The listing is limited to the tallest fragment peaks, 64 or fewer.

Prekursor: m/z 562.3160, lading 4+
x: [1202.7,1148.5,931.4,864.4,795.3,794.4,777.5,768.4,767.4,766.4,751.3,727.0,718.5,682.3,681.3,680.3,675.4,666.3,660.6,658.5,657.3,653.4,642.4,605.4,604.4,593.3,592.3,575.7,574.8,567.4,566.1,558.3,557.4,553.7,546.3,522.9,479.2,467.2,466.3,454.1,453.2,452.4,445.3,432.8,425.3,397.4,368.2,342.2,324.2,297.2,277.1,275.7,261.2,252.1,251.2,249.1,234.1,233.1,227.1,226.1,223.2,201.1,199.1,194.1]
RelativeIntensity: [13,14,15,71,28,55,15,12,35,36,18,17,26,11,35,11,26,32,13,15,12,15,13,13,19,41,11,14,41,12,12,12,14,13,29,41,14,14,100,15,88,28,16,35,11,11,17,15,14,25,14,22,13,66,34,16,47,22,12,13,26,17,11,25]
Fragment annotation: 223.2 -> y4^2, 234.1 -> y2-H2O, 252.1 -> y2, 275.7 -> b5^2, 297.2 -> a3, 425.3 -> a4, 445.3 -> y4, 453.2 -> b4, 454.1 -> b4 iso1, 466.3 -> b8^2, 522.9 -> b9^2, 546.3 -> y5, 604.4 -> b10^2, 657.3 -> y6-H2O, 658.5 -> y11^2, 675.4 -> y6, 681.3 -> b6, 682.3 -> b6 iso1, 718.5 -> b12^2, 727.0 -> y12^2, 766.4 -> a7, 777.5 -> b13-H2O^2 or b7-NH3, 794.4 -> b7, 795.3 -> b7 iso1, 931.4 -> b8, 1202.7 -> y10
Matches:
  R[+10.0083]TGQPMIHIYLDK[+8.0142]ETGK[+8.0142]PK[+8.0142], almost certain, 99%
PTMs: a heavy SILAC label on R1, a heavy SILAC label on K13, a heavy SILAC label on K17 and a heavy SILAC label on K19 | Monoisotopic mass: 2245.2343 Da | Precursor error: +0.3 ppm | Precursor neutral mass: 2245.235 Da | Stretches of unproven order: R1-Q4, L11-D12, G16-K17, P18-K19

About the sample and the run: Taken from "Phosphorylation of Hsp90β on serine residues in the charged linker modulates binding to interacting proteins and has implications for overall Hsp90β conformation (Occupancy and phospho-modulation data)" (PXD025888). The sample was taken from Homo sapiens. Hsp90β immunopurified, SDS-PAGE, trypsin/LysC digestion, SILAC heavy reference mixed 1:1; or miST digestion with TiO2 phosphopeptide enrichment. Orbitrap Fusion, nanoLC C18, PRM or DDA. The experiment used Orbitrap Fusion as its mass spectrometer. Fragment tolerance: 0.5 m/z.